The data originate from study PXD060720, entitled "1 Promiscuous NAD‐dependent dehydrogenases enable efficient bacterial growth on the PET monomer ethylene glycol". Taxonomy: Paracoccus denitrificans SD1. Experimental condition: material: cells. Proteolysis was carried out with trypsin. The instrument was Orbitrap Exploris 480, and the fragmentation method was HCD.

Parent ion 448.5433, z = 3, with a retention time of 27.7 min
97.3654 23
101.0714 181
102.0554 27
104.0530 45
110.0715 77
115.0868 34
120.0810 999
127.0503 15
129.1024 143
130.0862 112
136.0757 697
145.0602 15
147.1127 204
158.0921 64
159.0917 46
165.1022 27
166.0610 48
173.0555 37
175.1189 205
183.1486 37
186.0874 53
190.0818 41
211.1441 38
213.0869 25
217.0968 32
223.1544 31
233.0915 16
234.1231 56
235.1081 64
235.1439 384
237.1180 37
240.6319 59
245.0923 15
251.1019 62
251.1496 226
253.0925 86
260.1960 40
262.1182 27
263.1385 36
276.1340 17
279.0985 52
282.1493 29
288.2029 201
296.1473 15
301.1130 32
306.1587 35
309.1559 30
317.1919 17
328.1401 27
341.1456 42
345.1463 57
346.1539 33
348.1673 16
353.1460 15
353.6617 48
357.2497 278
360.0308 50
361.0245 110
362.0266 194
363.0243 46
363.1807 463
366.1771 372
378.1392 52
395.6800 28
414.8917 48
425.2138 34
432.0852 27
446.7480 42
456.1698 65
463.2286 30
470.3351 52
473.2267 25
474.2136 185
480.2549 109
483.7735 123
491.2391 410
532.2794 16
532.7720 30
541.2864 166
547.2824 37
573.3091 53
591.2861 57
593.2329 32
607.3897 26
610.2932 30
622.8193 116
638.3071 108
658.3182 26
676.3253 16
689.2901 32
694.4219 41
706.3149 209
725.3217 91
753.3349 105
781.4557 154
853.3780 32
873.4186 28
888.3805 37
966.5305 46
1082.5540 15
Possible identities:
1) IHDPQDFQGMR, probability 99%
Elemental formula: C57H86N18O18S
Calculated monoisotopic mass: 1342.6088 Da
Precursor error: -0.6 ppm
Explained intensity: 47%
Protein: Methionine aminopeptidase (map, A1B3H7)
Taxon: Paracoccus denitrificans
Order taken from the database: I1-H2
Peak annotations: 120.0810 F immonium, 363.1807 y3, 491.2391 y4, 366.1771 b3, 251.1496 b2, 706.3149 b6, 175.1189 y1, 474.2136 y4-NH3, 101.0714 Q immonium, 638.3071 y5, 753.3349 y6, 253.0925 internal HD, 110.0715 H immonium, 456.1698 internal DPQD, 158.0921 y1-NH3, 591.2861 b5, 345.1463 b6-NH3++, 186.0874 internal QG, 353.6617 b6++, 104.0530 M immonium, 341.1456 internal DPQ, 306.1587 y2, 346.1539 y3-NH3, 689.2901 b6-NH3, 853.3780 b7, 223.1544 a2, 463.2286 b4, 213.0869 internal DP, 473.2267 y4-H2O, 276.1340 internal FQ, 348.1673 b3-H2O, 296.1473 b5++
Probably co-isolated: VYDGQSSHLPIK (3+, m/z 448.57): 147.1127 y1, 260.1960 y2, 263.1385 b2, 357.2497 y3, 470.3351 y4, 607.3897 y5, 694.4219 y6, 781.4557 y7, 966.5305 y9